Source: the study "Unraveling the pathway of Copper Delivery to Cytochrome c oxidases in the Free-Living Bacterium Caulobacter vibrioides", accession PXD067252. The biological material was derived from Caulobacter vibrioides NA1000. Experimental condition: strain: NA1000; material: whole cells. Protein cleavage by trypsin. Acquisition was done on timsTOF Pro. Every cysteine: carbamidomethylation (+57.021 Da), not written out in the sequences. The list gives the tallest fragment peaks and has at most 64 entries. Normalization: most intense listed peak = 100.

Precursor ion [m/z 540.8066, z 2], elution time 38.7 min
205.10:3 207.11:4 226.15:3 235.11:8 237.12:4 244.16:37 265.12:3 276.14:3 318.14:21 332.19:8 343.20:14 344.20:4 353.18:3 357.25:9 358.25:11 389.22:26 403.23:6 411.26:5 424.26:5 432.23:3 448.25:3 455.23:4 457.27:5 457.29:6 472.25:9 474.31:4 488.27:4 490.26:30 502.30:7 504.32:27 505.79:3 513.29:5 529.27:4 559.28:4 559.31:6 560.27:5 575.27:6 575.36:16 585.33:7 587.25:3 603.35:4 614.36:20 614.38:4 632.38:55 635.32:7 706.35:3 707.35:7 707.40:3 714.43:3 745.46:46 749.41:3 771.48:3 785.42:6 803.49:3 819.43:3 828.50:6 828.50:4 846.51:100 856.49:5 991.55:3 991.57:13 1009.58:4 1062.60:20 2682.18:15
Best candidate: AYTLQFLPK (confident, 99%)
Mods: none
Formula: C53H81N11O13
Monoisotopic mass: 1079.6015 Da
Mass error: -2.7 ppm
Explained intensity: 63%
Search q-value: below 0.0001
Observed mass: 1079.599 Da
Matched peaks: y2 at 244.16; y3 at 357.25; y4 at 504.32; y5 at 632.38; y6 at 745.46; y7 at 846.51; y8 at 1009.58; b2 at 235.11; y7-18 at 828.50; y8-18 at 991.57; b3-18 at 318.14; b5-18 at 559.28; b5-17 at 560.27; b6-18 at 706.35; b7-18 at 819.43; a2 at 207.11; int. QF at 276.14; int. TLQ at 343.20; int. LQF at 389.22; int. TLQF at 490.26; int. LQFL at 502.30